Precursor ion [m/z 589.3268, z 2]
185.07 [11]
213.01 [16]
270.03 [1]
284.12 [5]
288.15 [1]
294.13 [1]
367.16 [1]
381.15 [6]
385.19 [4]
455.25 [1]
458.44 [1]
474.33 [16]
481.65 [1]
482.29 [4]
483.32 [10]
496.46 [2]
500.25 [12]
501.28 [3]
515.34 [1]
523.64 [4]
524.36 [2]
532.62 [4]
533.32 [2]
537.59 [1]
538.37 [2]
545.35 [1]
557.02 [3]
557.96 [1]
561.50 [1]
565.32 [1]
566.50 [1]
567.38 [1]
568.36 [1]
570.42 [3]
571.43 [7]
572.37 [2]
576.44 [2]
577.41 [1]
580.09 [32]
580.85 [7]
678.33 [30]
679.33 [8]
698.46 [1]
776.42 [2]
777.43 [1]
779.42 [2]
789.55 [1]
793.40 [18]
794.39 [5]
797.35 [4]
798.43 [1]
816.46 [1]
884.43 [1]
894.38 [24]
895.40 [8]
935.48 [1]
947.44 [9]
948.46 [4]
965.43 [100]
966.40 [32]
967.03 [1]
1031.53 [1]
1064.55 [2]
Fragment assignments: 965.43 [y9]; 966.40 [y9 13C]; 580.09 [precursor-H2O++]; 678.33 [y6]; 894.38 [y8]; 793.40 [y7]; 213.01 [b2]; 474.33 [y9-H2O++]; 500.25 [b5]; 185.07 [a2]; 483.32 [y9++]; 947.44 [y9-H2O]; 679.33 [y6 13C]; 895.40 [y8 13C]; 381.15 [y3]; 284.12 [b3]; 794.39 [y7 13C]; 797.35 [b8]; 482.29 [b5-H2O]; 385.19 [b4]; 501.28 [b5 13C]; 779.42 [b8-H2O]; 798.43 [b8 13C]
Candidate: LVATDPTVSFK - confident, 99%
Mods: none; Molecular formula: C54H88N12O17; Error: +0.0 ppm; Matched intensity: 83%; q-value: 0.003; Neutral mass: 1176.639 Da; Cleavage: one end was not made by the enzyme; Order not shown by the fragments: L1-V2, P6-V8, S9-K11

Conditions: Peptides were produced with trypsin as the protease. Acquisition: CID on LTQ Orbitrap Velos. The fragment scans are low resolution (about ±0.5 m/z).